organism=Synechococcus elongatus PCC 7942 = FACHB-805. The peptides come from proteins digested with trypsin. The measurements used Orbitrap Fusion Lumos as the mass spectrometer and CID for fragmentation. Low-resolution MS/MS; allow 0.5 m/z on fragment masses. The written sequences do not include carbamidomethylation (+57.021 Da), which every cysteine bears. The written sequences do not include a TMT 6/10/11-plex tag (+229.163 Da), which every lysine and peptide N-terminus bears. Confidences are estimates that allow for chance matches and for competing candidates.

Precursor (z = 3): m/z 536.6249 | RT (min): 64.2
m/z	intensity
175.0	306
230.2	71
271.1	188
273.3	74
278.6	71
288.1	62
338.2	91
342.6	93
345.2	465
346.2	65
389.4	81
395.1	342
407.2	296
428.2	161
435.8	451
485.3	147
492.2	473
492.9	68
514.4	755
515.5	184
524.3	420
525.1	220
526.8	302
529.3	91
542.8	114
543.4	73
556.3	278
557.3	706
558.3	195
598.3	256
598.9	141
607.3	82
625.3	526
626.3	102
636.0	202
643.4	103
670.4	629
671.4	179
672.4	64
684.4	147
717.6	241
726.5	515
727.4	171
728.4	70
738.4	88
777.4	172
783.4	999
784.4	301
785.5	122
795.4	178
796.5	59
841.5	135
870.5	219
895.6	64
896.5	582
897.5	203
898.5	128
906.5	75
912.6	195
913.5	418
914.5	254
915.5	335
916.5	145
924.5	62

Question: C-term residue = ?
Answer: The residue is arginine (R).

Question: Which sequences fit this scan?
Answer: AIAAQEGLTEGYR
Reliability: very high, 99%
Next best: none close

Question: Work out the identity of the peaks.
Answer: 175.0 y1, 273.3 a1, 338.2 y2, 389.4 y7-H2O(2+), 395.1 y3, 407.2 b6(2+), 435.8 b7(2+), 485.3 b3, 492.2 b8(2+), 524.3 y4, 526.8 y9(2+), 542.8 b9(2+), 556.3 b4, 598.3 y11(2+) or b10-H2O(2+), 607.3 b10(2+) or y5-H2O, 625.3 y5, 626.3 y5+i, 636.0 b11(2+), 684.4 b5, 717.6 b12(2+), 738.4 y6, 777.4 y7-H2O, 795.4 y7, 796.5 y7+i, 870.5 b7, 906.5 y8-H2O, 924.5 y8

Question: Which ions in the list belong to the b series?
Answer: b3, b4, b5, b6, b7, b8, b9, b11 and b12.

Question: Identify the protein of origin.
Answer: Uncharacterized HIT-like protein Synpcc7942_1390 (Synpcc7942_1390, P32084), residues 71 to 83; it is shared, with other genes numbering 1.

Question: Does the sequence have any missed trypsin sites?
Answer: Zero.